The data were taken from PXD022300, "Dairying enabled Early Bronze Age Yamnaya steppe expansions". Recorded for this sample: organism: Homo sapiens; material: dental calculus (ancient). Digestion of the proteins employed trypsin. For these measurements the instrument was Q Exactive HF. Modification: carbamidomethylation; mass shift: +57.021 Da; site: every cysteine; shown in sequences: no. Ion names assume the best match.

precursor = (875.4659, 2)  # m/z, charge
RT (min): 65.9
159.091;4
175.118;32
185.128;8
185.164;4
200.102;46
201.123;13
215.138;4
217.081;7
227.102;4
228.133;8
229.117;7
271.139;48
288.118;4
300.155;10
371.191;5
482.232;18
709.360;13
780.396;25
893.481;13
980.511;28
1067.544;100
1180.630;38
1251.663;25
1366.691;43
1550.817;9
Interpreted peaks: 175.118 = y1 | 482.232 = y4 | 709.360 = y6 | 780.396 = y7 | 893.481 = y8 | 980.511 = y9 | 1067.544 = y10 | 1180.630 = y11 | 1251.663 = y12 | 1366.691 = y13 | 1550.817 = y15 | 200.102 = b2 | 271.139 = b3 | 185.128 = int(AL) | 201.123 = int(LS) | 228.133 = int(NI) | 229.117 = int(LD) | 300.155 = int(ALD) | 371.191 = int(ALDA)
Best match: AQALDALSSLANISGYR
P(correct): 90%
Mods: none
Chemical formula: C75H124N22O26
Theoretical neutral mass: 1748.9057 Da
Mass error: +6.6 ppm
Intensity explained: 95%
Bond coverage: 12 of 16
Observed mass: 1748.917 Da